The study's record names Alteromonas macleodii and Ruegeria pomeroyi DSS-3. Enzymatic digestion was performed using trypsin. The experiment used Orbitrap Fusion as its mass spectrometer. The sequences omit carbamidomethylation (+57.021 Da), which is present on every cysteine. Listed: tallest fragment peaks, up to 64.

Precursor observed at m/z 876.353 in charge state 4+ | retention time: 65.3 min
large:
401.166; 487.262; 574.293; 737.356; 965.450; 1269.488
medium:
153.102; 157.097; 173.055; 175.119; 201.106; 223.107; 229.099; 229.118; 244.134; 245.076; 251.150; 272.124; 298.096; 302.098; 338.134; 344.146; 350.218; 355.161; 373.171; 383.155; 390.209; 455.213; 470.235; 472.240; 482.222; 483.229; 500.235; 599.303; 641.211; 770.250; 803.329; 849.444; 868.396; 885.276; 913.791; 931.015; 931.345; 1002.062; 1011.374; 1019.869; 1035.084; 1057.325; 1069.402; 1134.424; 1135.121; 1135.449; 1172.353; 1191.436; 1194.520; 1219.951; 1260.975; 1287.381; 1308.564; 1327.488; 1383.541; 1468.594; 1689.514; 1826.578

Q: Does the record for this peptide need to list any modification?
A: Nope.

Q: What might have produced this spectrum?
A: VGDEVVIHCNQDDGDDEHCNGGDPMYSPSQR (confidence 0.99)

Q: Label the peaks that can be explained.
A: 175.119 is y1 | 390.209 is y3 | 487.262 is y4 | 244.134 is y4(2+) | 574.293 is y5 | 737.356 is y6 | 868.396 is y7 | 965.450 is y8 | 483.229 is y8(2+) | 1194.520 is y11 | 1308.564 is y12 | 1468.594 is y13 | 803.329 is y14(2+) | 1327.488 is y23(2+) | 931.015 is y24(3+) | 1135.121 is y30(3+) | 157.097 is b2 | 272.124 is b3 | 401.166 is b4 | 500.235 is b5 | 599.303 is b6 | 849.444 is b8 | 1269.488 is b23(2+) | 470.235 is y4-NH3 | 383.155 is b4-H2O | 482.222 is b5-H2O | 1260.975 is b23-NH3(2+) | 373.171 is a4 | 472.240 is a5 | 173.055 is int. GD | 201.106 is int. PM-CO | 229.099 is int. PM | 229.118 is int. EV | 245.076 is int. DE | 251.150 is int. IH | 298.096 is int. HC | 302.098 is int. GDE | 344.146 is int. DEV | 350.218 is int. VIH | 931.345 is y24(3+) M+1 | 1135.449 is y30(3+) M+1

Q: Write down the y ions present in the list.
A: y1, y3, y4, y5, y6, y7, y8, y11, y12, y13, y14, y23, y24 and y30.

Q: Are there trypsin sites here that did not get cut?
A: None present.

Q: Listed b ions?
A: b2, b3, b4, b5, b6, b8 and b23.